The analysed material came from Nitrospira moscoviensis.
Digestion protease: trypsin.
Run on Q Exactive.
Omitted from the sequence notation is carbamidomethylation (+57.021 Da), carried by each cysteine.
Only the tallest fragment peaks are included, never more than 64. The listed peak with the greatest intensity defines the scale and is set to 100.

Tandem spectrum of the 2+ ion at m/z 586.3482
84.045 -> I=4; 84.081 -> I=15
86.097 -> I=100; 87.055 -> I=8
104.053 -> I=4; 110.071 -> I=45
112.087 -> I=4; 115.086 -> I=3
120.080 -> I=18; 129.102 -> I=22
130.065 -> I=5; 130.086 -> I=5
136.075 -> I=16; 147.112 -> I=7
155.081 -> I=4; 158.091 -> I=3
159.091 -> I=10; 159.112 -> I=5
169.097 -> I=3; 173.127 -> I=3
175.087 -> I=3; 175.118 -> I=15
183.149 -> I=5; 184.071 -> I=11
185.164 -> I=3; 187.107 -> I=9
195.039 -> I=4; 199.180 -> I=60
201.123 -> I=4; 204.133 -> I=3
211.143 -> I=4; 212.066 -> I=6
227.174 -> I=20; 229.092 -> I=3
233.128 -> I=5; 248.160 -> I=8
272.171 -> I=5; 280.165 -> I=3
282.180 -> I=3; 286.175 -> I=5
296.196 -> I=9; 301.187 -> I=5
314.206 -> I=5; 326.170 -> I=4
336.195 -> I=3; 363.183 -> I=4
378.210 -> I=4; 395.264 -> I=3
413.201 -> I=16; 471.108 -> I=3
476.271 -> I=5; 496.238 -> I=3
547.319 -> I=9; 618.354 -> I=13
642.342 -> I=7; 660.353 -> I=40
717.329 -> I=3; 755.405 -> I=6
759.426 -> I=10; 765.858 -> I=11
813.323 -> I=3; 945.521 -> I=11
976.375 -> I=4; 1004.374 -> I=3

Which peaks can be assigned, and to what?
[(147.112, "y1"), (248.160, "y2"), (363.183, "y3"), (476.271, "y4"), (660.353, "y6"), (759.426, "y7"), (945.521, "y9"), (227.174, "b2"), (314.206, "b3"), (129.102, "y1-H2O"), (130.086, "y1-NH3"), (642.342, "y6-H2O"), (296.196, "b3-H2O"), (395.264, "b4-H2O"), (199.180, "a2"), (159.112, "internal SV-CO"), (169.097, "internal SV-H2O"), (173.127, "internal IS-CO"), (187.107, "internal SV"), (201.123, "internal IS"), (286.175, "internal SVV"), (413.201, "internal PSLD"), (84.081, "immonium K-NH3"), (86.097, "immonium L/I")]

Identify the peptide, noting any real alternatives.
IISVVPSLDTK
Confidence in the match: 99%
Could also be: -

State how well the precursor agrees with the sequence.
The calculated m/z equals 586.3503; accordingly, the error equals -3.5 ppm.

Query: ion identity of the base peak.
The ion observed at m/z 86.097 is immonium L/I. It represents the immonium ion of leucine or isoleucine.